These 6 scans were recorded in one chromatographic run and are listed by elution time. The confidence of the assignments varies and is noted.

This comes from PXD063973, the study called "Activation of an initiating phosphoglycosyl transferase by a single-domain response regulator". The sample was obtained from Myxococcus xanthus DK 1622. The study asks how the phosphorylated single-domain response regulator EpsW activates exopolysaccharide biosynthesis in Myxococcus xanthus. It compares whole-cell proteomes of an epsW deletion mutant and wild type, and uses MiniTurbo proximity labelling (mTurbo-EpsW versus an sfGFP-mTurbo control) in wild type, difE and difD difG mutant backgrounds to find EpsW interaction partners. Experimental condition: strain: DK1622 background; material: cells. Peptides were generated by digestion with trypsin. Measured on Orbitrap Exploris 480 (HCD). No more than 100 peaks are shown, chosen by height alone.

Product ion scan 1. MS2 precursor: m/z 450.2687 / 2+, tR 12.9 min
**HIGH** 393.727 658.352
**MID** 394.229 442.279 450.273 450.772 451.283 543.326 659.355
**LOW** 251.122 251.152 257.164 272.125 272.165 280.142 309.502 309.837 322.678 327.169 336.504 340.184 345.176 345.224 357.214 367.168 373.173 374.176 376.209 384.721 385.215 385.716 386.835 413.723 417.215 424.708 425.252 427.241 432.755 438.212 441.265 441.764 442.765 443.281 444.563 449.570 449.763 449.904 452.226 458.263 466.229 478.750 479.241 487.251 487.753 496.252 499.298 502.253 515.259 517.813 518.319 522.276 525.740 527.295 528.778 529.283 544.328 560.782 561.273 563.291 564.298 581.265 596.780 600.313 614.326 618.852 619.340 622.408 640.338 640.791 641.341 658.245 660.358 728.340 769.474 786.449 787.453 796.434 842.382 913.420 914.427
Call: LKDTPAVR - 99%
PTMs: none
Calculated mass: 898.5236 Da
Matched intensity: 72%
Measured neutral mass: 898.523 Da
Cleavage: one end was not made by the enzyme
Annotation:
y3 345.224
y4 442.279
y5 543.326
y5 2+ 272.165
y6 658.352
y7 786.449
y7 2+ 393.727
b3 357.214
b4 458.263
y2-NH3 257.164
y4-NH3 425.252
y6-H2O 640.338
y7-H2O 2+ 384.721
y7-NH3 2+ 385.215
b3-NH3 340.184
prec-H2O 2+ 441.265
prec 2+ 450.273
internal KDT-H2O 327.169
internal KDT 345.176
y7-NH3 2+ 13C 385.716
y7 2+ 13C 394.229
prec-H2O 2+ 13C 441.764
y4 13C 443.281
prec 2+ 13C 450.772
y5 13C 544.328
y6-H2O 13C 641.341
y6 13C 659.355
y6 13C2 660.358
y7 13C 787.453

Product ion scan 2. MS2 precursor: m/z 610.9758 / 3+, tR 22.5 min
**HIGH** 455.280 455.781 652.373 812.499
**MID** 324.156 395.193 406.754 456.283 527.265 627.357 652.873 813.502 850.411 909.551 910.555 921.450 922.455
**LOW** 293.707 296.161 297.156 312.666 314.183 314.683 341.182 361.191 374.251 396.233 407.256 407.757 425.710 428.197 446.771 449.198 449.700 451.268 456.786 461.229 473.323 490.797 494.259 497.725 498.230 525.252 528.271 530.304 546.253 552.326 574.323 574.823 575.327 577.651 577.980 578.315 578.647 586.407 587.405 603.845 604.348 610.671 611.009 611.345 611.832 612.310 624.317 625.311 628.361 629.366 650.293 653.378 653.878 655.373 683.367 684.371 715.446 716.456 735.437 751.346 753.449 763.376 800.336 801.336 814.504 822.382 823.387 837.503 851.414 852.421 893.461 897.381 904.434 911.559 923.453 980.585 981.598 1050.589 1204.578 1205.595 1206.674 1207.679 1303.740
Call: FDGASHAGGPPPLPGALGGR - 55%
Measured neutral mass: 1829.906 Da
Annotation:
y6 530.304
y7 627.357
y7 2+ 314.183
y9 837.503
b9 800.336
b10 897.381
b10 2+ 449.198
b11 2+ 497.725
b12 2+ 546.253
b13 1204.578
y7 2+ 13C 314.683
b10 2+ 13C 449.700
b11 2+ 13C 498.230
y7 13C 628.361
y7 13C2 629.366
b9 13C 801.336

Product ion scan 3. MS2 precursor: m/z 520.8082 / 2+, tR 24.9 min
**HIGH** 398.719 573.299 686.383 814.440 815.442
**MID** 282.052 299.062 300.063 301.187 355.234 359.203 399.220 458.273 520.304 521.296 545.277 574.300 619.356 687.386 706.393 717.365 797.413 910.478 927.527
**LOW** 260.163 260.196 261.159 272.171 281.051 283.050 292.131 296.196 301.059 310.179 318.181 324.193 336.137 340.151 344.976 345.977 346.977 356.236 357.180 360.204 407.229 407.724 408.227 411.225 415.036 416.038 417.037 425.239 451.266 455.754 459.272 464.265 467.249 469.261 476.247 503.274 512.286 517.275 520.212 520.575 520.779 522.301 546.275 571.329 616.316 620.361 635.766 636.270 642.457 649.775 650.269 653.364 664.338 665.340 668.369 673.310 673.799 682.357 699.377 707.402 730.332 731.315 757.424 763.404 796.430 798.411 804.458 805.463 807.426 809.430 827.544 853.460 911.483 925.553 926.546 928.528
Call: LLQLDVSRP - 99%
PTMs: none
Calculated mass: 1039.6026 Da
Matched intensity: 58%
Measured neutral mass: 1039.602 Da
Cleavage: one end was not made by the enzyme
Annotation:
y2 272.171
y3 359.203
y4 458.273
y5 573.299
y6 686.383
y7 814.440
y7 2+ 407.724
y8 927.527
y8 2+ 464.265
b3 355.234
b8 925.553
y6-H2O 668.369
y7-H2O 796.430
y7-NH3 797.413
y7-H2O 2+ 398.719
y8-NH3 2+ 455.754
b3 13C 356.236
y3 13C 360.204
y7-H2O 2+ 13C 399.220
y7 2+ 13C 408.227
y4 13C 459.272
y5 13C 574.300
y6 13C 687.386
y7-NH3 13C 798.411
y7 13C 815.442
y8 13C 928.528

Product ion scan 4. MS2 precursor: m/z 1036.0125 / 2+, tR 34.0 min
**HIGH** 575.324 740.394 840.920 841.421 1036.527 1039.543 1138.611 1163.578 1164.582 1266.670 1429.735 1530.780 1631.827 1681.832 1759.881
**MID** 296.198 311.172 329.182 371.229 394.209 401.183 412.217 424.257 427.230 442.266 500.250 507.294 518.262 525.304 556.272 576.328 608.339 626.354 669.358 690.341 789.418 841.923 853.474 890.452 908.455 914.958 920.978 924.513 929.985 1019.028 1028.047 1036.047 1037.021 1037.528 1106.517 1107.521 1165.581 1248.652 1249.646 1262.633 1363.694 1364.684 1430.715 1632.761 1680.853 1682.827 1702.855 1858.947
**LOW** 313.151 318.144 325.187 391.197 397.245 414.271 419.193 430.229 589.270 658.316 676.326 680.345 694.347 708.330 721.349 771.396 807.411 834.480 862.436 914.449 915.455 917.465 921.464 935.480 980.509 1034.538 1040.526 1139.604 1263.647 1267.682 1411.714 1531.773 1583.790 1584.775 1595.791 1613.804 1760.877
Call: SGVFPGYTVPNVYDPMISK - 95%
PTMs: none
Calculated mass: 2070.0132 Da
Matched intensity: 23%
Measured neutral mass: 2070.010 Da
Cleavage: one end was not made by the enzyme
Annotation:
y5 575.324
y6 690.341
y10 1163.578
y11 1262.633
y12 1363.694
y14 1583.790
y15 1680.853
y15 2+ 840.920
y16 2+ 914.449
b4 391.197
b7 708.330
b9 908.455
b9-H2O 890.452
a7 680.345
y5 13C 576.328
y15 2+ 13C 841.421
y15 2+ 13C2 841.923
y16 2+ 13C 914.958
y16 2+ 13C2 915.455
y10 13C 1164.582
y10 13C2 1165.581

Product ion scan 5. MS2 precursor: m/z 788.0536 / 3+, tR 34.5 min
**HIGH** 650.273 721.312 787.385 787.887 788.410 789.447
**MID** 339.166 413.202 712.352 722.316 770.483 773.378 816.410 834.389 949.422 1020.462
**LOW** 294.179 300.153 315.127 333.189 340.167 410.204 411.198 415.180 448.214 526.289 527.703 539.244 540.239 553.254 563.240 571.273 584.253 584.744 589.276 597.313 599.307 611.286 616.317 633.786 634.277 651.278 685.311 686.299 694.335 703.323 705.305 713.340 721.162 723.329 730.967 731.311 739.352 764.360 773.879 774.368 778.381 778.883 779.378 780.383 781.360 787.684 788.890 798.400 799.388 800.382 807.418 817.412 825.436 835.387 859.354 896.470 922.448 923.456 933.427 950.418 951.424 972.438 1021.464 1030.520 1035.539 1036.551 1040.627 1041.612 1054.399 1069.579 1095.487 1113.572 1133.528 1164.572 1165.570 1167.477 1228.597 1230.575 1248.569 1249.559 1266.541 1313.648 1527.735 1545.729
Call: AETSSLNIPTVDLADLASDDSAR with an M+1 precursor - 99%
PTMs: none
Calculated mass: 2360.1343 Da
Matched intensity: 43%
Measured neutral mass: 2361.139 Da (M+1 peak)
Annotation:
y3 333.189
y4 448.214
y5 563.240
y6 650.273
y7 721.312
y8 834.389
y9 949.422
y10 1020.462
y11 1133.528
y12 1248.569
y15 1545.729
y15 2+ 773.378
y20 2+ 1030.520
b6 589.276
b7 703.323
b8 816.410
b11 1113.572
b12 1228.597
b15 1527.735
y12-H2O 1230.575
y15-H2O 2+ 764.360
b6-H2O 571.273
b7-H2O 685.311
b7-NH3 686.299
b8-H2O 798.400
b8-NH3 799.388
a8 788.410
internal DLA 300.153
internal PTVD 413.202
internal DLAD 415.180
internal PTVDL 526.289
y6 13C 651.278
y7 13C 722.316
y15 2+ 13C 773.879
b8 13C 817.412
y8 13C 835.387
y9 13C 950.418
y9 13C2 951.424
y10 13C 1021.464

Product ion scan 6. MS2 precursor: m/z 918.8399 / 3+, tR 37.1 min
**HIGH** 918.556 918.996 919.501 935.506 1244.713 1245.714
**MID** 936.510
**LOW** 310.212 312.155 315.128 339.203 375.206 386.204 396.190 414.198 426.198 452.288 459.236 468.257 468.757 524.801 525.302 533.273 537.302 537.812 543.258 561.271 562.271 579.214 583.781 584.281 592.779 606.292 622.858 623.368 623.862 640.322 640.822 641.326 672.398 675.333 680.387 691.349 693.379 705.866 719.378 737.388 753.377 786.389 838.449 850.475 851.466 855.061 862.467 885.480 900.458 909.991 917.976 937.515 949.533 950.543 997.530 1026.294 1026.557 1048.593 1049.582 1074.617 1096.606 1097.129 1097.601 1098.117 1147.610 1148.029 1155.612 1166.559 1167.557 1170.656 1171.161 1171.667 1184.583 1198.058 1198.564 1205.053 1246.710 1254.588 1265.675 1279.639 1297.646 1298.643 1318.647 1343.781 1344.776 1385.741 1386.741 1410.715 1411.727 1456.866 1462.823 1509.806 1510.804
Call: AGEGVFPVDNPTLLVPVLPASPHTVAR with an M+1 precursor - 99%
PTMs: none
Calculated mass: 2752.4912 Da
Matched intensity: 46%
Measured neutral mass: 2753.498 Da (M+1 peak)
Annotation:
y6 680.387
y8 838.449
y9 935.506
y9 2+ 468.257
y10 1048.593
y10 2+ 524.801
y12 1244.713
y12 2+ 622.858
y13 1343.781
y13 2+ 672.398
y14 1456.866
y21 2+ 1097.129
y22 2+ 1170.656
b4 315.128
b5 414.198
b6 561.271
b12 1184.583
b13 1297.646
b14 1410.715
b15 1509.806
y7-H2O 2+ 375.206
b5-H2O 396.190
b6-H2O 543.258
b7-H2O 640.322
b12-H2O 1166.559
b13-H2O 1279.639
a5 386.204
a6 533.273
internal LVP 310.212
internal PVD 312.155
internal PVDN 426.198
y9 2+ 13C 468.757
y10 2+ 13C 525.302
b6 13C 562.271
b7-H2O 13C 641.326
y9 13C 936.510
y9 13C2 937.515
b12-H2O 13C 1167.557
y22 2+ 13C 1171.161
y22 2+ 13C2 1171.667
y12 13C 1245.714
y12 13C2 1246.710
b13 13C 1298.643
y13 13C 1344.776
b14 13C 1411.727
b15 13C 1510.804